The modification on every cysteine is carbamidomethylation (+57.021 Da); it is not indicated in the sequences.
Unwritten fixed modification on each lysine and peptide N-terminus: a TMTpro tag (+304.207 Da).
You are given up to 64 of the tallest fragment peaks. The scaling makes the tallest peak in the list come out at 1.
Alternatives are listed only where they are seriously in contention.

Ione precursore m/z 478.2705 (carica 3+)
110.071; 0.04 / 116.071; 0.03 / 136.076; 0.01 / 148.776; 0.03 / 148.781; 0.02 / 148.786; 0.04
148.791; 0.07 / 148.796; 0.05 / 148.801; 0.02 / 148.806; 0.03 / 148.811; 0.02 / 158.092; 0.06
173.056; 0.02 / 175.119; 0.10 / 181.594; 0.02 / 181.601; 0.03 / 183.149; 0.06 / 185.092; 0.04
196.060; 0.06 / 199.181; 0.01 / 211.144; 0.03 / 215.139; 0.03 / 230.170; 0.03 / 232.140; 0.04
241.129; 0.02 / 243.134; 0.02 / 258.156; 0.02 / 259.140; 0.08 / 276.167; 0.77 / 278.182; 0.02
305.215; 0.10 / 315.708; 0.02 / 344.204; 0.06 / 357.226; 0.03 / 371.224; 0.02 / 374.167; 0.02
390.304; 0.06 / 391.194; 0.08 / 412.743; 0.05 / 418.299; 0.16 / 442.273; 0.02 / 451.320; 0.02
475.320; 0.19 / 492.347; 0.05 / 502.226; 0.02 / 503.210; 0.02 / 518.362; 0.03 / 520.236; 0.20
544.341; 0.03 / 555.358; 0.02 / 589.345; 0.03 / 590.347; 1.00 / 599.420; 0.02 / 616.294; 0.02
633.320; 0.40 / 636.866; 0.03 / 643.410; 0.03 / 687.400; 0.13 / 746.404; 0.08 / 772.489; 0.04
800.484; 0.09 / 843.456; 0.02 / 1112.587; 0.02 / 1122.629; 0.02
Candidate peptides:
- LGDPLLEDTR [secure, 99%]
Modifications: only the fixed ones
Molecular formula: C56[13C]7H106N14[15N]2O21
Calculated monoisotopic mass: 1431.7894 Da
Precursor mass error: +0.2 ppm
Intensity explained: 77%
Cleavages seen: 9 of 9
Protein's organism: Mus musculus
Labelled peaks: 158.09 y1-NH3; 173.06 int GD; 175.12 y1; 183.15 int PL-CO; 211.14 int PL; 215.14 int LE-CO; 243.13 int LE; 258.16 y2-H2O; 259.14 y2-NH3; 276.17 y2; 305.22 tag ion; 374.17 y3-NH3; 390.30 a1; 391.19 y3; 418.30 b1; 475.32 b2; 502.23 y4-H2O; 503.21 y4-NH3; 520.24 y4; 590.35 b3; 616.29 y5-NH3; 633.32 y5; 687.40 b4; 746.40 y6; 772.49 a5; 800.48 b5; 843.46 y7

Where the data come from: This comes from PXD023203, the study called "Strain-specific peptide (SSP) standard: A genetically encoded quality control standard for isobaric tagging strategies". The specimen is from Mus musculus. Recorded for this sample: material: liver; mixed channels: liver from 8 mouse strains (129S1/SvImJ, A/J, C57BL/6J, CAST/EiJ, NOD/ShiLtJ, NZO/HlLtJ, PWK/PhJ, WSB/EiJ). The peptides result from digestion with trypsin. Fragmentation: HCD; instrument: Orbitrap Eclipse.